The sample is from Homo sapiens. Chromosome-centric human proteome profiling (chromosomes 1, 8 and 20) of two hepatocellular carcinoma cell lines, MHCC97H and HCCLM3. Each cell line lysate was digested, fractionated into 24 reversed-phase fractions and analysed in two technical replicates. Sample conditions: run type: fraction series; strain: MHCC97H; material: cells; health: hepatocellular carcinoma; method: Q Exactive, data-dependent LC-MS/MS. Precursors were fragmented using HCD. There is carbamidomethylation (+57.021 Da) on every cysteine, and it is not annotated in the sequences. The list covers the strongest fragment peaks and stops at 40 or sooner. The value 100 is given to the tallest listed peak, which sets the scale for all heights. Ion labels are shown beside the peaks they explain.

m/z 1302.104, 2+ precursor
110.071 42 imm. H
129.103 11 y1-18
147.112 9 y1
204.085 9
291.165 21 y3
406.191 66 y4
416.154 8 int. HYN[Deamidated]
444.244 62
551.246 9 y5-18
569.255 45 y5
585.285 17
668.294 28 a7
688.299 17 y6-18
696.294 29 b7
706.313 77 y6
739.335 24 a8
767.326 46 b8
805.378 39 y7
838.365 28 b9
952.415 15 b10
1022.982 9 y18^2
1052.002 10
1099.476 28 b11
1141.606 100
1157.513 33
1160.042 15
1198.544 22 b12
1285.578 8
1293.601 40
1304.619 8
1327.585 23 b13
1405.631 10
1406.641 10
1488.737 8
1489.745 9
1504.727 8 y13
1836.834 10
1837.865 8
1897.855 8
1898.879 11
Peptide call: GIDSEGHAANFVETEQIVHYN[Deamidated]GSK (0.99)
PTMs: deamidation on N21; Chemical formula: C112H167N31O41; Monoisotopic mass: 2602.1936 Da; Cleavages seen: 14 of 23; Source protein: Phosphatidylinositol-3-phosphatase SAC1 (SACM1L, Q9NTJ5); Location: 227-250; Measured neutral mass: 2602.193 Da; Order not shown by the fragments: G1-G6, T14-I17, G22-S23